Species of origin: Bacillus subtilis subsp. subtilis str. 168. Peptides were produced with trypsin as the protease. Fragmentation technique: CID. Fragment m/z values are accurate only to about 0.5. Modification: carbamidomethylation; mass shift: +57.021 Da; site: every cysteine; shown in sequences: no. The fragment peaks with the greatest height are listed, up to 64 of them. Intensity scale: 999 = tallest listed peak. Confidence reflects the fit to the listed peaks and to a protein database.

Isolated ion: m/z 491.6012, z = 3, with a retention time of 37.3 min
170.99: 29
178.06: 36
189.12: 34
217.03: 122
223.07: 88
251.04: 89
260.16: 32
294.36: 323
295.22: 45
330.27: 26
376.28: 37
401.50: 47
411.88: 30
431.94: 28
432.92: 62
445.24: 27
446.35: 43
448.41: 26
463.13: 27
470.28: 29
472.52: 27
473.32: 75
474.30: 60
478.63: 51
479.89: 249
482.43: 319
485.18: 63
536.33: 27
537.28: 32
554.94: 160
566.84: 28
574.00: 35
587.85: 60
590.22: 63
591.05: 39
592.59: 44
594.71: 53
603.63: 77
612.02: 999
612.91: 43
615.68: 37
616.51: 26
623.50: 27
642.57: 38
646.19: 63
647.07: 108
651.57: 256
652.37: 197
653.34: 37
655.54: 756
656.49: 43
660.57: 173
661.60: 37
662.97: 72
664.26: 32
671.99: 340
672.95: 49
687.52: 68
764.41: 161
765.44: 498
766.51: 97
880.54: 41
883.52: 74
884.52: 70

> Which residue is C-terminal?
It is lysine (K).

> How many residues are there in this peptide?
The peptide is 12 residues long.

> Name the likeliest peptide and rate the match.
YSNLMILRTFSK
Estimated confidence: almost certain, 98%
Also possible: none

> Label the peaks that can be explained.
217.03 is y2-NH3, 223.07 is a2, 251.04 is b2, 376.28 is y6++, 432.92 is y7++, 482.43 is y4, 554.94 is y9++, 612.02 is y10++, 655.54 is y11++